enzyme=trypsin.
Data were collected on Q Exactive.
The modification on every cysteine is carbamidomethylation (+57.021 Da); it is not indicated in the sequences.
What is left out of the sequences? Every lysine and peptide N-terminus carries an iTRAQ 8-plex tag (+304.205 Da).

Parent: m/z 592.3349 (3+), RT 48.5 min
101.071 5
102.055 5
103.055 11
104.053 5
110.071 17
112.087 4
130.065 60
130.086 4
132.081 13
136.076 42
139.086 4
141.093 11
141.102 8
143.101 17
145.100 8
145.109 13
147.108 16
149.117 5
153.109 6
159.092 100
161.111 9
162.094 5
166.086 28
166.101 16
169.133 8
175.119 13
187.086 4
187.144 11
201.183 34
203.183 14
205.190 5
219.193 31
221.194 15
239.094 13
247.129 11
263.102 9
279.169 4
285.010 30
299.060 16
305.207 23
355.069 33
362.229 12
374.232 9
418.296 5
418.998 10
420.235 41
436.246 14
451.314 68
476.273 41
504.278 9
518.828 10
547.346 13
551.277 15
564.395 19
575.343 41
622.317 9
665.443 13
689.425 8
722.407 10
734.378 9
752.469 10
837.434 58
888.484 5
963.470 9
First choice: GNVFDWSTIK
Conf.: 99%
Elemental formula: C68[13C]14H127N19[15N]2O22
Mass error: -2.6 ppm
Bonds covered: 9 of 9
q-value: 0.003
Residues whose order the peaks leave open: none
Interpreted peaks: 159.09 -> Imm-W | 451.31 -> y1 | 837.43 -> b5 | 575.34 -> b3 | 476.27 -> b2 | 305.21 -> tag ion | 564.40 -> y2 | 665.44 -> y3 | 547.35 -> a3 | 362.23 -> b1 | 722.41 -> b4 | 752.47 -> y4